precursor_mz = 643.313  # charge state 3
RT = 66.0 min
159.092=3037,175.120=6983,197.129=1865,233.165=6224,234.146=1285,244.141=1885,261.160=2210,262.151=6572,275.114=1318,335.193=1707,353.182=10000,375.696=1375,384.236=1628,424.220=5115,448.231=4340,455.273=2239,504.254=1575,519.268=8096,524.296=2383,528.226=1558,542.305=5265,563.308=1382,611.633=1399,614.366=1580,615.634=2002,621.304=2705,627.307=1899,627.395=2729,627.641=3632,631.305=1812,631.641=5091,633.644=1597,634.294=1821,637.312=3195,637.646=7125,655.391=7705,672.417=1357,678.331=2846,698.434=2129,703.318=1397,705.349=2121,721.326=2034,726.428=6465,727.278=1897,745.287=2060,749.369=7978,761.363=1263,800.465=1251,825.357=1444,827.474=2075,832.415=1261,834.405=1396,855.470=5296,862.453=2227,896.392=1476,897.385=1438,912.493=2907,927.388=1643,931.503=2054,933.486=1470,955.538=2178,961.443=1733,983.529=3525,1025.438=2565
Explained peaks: no ion series assigned
ID: unassigned
Neutral mass: 1926.917 Da

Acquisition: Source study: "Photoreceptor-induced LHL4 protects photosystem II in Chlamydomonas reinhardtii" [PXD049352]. Material from Chlamydomonas reinhardtii was analysed. For digestion, trypsin was used. The peptides were measured on Orbitrap Exploris 480.